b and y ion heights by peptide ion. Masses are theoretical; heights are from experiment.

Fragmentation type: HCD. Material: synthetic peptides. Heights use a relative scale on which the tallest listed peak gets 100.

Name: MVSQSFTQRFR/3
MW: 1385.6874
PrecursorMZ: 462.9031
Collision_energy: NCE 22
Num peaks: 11
175.119 1 y1
231.116 10 b2
318.148 1 b3
322.187 1 y2
354.201 1 y5²⁺
427.735 1 y6²⁺
471.251 3 y7²⁺
533.261 1 b9²⁺
535.281 4 y8²⁺
578.797 100 y9²⁺
628.331 26 y10²⁺

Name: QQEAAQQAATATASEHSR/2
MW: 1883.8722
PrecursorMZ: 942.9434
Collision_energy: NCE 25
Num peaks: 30
257.124 36 b2
262.151 26 y2
386.167 18 b3
399.210 22 y3
528.241 42 b5
528.253 42 y4
615.284 23 y5
615.297 23 y12²⁺
656.300 28 b6
686.322 30 y6
750.363 39 y15²⁺
784.358 31 b7
787.369 66 y7
814.885 58 y16²⁺
855.396 25 b8
858.406 74 y8
926.433 28 b9
959.454 100 y9
1030.491 96 y10
1098.517 21 b11
1101.528 100 y11
1199.565 16 b12
1229.587 82 y12
1357.634 85 b14
1357.646 85 y13
1428.683 62 y14
1486.677 19 b15
1499.720 34 y15
1623.736 22 b16
1628.762 32 y16

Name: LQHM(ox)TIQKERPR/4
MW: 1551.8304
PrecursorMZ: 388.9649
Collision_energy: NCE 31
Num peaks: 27
175.119 8 y1
190.108 2 b3²⁺
214.640 12 y3²⁺
242.150 10 b2
263.626 2 b4²⁺
272.172 15 y2
279.161 6 y4²⁺
314.150 2 b5²⁺
343.205 27 y8³⁺
343.209 27 y5²⁺
379.209 14 b3
392.217 3 y9³⁺
407.238 97 y6²⁺
427.896 2 b10³⁺
428.273 10 y3
437.903 80 y10³⁺
460.247 3 b11³⁺
463.780 60 y7²⁺
480.589 3 y11³⁺
514.304 100 y8²⁺
557.315 10 y4
563.290 4 b9²⁺
587.822 44 y9²⁺
627.292 8 b5
656.351 2 y10²⁺
685.410 6 y5
813.469 3 y6

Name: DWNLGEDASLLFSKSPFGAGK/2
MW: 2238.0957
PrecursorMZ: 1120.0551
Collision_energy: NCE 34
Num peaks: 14
204.134 27 y2
302.114 100 b2
332.193 29 y4
416.156 87 b3
529.241 17 b4
576.314 83 y6
663.346 54 y7
791.441 15 y8
878.473 43 y9
969.502 15 y19²⁺
1025.542 42 y10
1138.625 42 y11
1338.742 21 y13
1710.870 21 y17

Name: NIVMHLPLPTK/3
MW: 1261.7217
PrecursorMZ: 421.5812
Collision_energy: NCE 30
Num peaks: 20
147.113 17 y1
173.110 4 y3²⁺
228.134 11 b2
248.160 13 y2
278.179 12 y5²⁺
327.203 13 b3
334.721 1 y6²⁺
345.213 100 y3
403.250 34 y7²⁺
458.297 8 y4
459.765 2 b8²⁺
468.770 27 y8²⁺
518.305 21 y9²⁺
555.350 67 y5
574.847 2 y10²⁺
595.302 3 b5
668.434 25 y6
708.386 1 b6
805.493 14 y7
936.534 2 y8

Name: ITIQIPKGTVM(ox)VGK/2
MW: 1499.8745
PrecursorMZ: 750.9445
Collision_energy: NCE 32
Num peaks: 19
147.113 5 y1
204.134 11 y2
215.139 20 b2
303.203 7 y3
328.223 2 b3
450.238 4 y4
456.282 36 b4
466.765 5 y9²⁺
523.307 2 y10²⁺
549.307 2 y5
569.366 6 b5
587.337 6 y11²⁺
643.879 10 y12²⁺
694.403 9 y13²⁺
707.376 10 y7
835.471 5 y8
932.523 100 y9
1045.607 15 y10
1173.666 7 y11

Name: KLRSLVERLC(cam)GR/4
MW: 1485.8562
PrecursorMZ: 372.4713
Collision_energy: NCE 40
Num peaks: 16
175.119 100 y1
232.140 5 y2
233.162 2 b6³⁺
242.186 4 b2
253.131 2 y4²⁺
297.161 1 y7³⁺
331.182 8 y5²⁺
392.171 13 y3
395.703 8 y6²⁺
415.900 5 y10³⁺
419.248 56 b10³⁺
445.237 11 y7²⁺
453.594 31 y11³⁺
501.779 4 y8²⁺
505.255 9 y4
545.295 17 y9²⁺

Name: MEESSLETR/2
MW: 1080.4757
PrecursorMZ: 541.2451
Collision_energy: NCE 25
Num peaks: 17
175.119 2 y1
261.090 60 b2
276.167 11 y2
303.166 1 y5²⁺
346.682 1 y6²⁺
390.133 13 b3
405.209 11 y3
411.204 1 y7²⁺
475.725 3 y8²⁺
477.165 4 b4
518.293 10 y4
564.197 1 b5
605.325 18 y5
677.281 1 b6
692.357 44 y6
821.400 100 y7
950.443 35 y8

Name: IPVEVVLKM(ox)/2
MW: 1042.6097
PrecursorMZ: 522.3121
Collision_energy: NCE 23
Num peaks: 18
166.053 15 y1
211.144 10 b2
294.148 5 y2
310.213 5 b3
407.232 4 y3
417.244 4 y7²⁺
439.255 4 b4
439.789 1 b8²⁺
465.770 100 y8²⁺
506.301 7 y4
538.324 4 b5
605.369 7 y5
637.392 7 b6
734.412 10 y6
750.476 5 b7
833.480 13 y7
878.571 8 b8
930.533 7 y8

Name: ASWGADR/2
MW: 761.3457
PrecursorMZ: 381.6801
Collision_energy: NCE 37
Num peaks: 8
159.076 6 b2
175.119 81 y1
290.146 8 y2
361.183 12 y3
418.204 100 y4
473.214 4 b5
604.284 25 y5
691.316 8 y6

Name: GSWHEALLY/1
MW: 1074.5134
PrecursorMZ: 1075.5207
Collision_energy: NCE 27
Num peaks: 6
468.199 23 b4
597.242 48 b5
668.279 81 b6
745.388 11 y6
781.363 100 b7
894.447 65 b8

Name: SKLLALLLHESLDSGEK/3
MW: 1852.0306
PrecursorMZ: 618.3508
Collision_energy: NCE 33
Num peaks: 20
147.113 38 y1
216.134 88 b2
329.218 42 b3
333.177 13 y3
420.209 46 y4
442.302 11 b4
501.230 43 y9²⁺
535.236 11 y5
557.772 18 y10²⁺
614.314 22 y11²⁺
670.856 23 y12²⁺
706.375 64 y13²⁺
735.352 35 y7
762.917 85 y14²⁺
819.459 100 y15²⁺
864.395 41 y8
1001.453 66 y9
1114.537 33 y10
1227.622 13 y11
1411.743 8 y13

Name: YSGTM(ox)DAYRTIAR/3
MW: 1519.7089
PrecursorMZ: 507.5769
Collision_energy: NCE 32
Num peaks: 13
175.119 13 y1
246.156 1 y2
251.103 17 b2
308.698 1 y5²⁺
359.240 2 y3
390.230 3 y6²⁺
425.748 33 y7²⁺
460.288 3 y4
483.262 11 y8²⁺
556.779 12 y9²⁺
607.303 10 y10²⁺
635.814 77 y11²⁺
679.330 100 y12²⁺